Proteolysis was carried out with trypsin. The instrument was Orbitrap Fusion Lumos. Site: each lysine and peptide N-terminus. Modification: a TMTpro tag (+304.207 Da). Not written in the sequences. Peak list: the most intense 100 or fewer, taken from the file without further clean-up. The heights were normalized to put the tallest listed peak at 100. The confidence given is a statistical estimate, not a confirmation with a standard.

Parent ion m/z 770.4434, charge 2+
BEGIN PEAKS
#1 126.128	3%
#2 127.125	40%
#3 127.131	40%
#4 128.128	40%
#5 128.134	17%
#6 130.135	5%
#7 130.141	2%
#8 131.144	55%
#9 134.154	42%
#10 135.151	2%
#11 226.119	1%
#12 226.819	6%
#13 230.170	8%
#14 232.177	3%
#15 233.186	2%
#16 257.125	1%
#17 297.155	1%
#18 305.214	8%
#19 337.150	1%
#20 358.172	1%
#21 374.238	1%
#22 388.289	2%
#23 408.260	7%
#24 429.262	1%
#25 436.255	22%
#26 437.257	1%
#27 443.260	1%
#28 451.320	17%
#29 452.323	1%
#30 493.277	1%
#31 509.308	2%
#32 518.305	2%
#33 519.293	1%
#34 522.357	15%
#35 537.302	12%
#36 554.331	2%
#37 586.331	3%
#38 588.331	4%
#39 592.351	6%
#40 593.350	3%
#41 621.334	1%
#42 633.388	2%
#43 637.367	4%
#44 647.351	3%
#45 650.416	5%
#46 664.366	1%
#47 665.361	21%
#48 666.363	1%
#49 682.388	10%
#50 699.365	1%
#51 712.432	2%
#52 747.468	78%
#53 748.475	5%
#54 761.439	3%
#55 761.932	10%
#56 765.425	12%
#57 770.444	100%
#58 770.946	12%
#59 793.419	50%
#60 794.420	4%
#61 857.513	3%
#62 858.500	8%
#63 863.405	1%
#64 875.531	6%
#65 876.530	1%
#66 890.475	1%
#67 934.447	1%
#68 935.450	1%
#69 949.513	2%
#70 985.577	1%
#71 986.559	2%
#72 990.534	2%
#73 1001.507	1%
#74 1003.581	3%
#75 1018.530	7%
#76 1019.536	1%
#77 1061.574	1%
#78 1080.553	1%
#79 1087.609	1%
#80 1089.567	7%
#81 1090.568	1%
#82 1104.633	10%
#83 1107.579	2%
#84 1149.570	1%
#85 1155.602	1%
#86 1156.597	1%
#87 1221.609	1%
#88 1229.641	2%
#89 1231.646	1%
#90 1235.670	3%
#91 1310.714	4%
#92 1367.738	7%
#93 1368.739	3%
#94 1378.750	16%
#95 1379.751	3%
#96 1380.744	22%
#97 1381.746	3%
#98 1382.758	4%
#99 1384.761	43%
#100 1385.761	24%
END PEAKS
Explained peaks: y1 +K = 451.320, y2 +A = 522.357, y3 +Q = 650.416, y4 +P = 747.468, y4^2+ = 374.238, y5 +Q = 875.531, y6 +Q = 1003.581, y7 +T = 1104.633, b1 +M = 436.255, b2 +T = 537.302, b3 +Q = 665.361, b4 +Q = 793.419, b5 +P = 890.475, b6 +Q = 1018.530, b7 +A = 1089.567, y3-NH3 = 633.388, y5-NH3 = 858.500, y6-NH3 = 986.559, y7-NH3 = 1087.609, b2-H2O = 519.293, b3-H2O = 647.351, b6-NH3 = 1001.507, a1 = 408.260, a2 = 509.308, a3 = 637.367, a4 = 765.425, a6 = 990.534, a7 = 1061.574, precursor-H2O^2+ = 761.439, precursor-NH3^2+ = 761.932, precursor^2+ = 770.444, internal QP = 226.119, internal QQ = 257.125, internal PQA = 297.155, internal TQQ = 358.172, tag ion = 305.214, tag reporter = 126.128, tag reporter = 127.125, tag reporter = 127.131, tag reporter = 128.128, tag reporter = 128.134, tag reporter = 130.135, tag reporter = 130.141, tag reporter = 131.144, tag reporter = 134.154, tag reporter = 135.151, b1 13C = 437.257, y1 13C = 452.323, b3 13C = 666.363, y4 13C = 748.475, precursor^2+ 13C = 770.946, b4 13C = 794.420, y5 13C = 876.530, b6 13C = 1019.536, b7 13C = 1090.568
Matches:
#1 MTQQPQAK	99%
Modified residues: only the fixed ones
Formula: C54[13C]14H116N14[15N]4O19S
Calculated monoisotopic mass: 1538.8736 Da
Share of listed intensity explained: 77%
Bonds covered: 7 of 7
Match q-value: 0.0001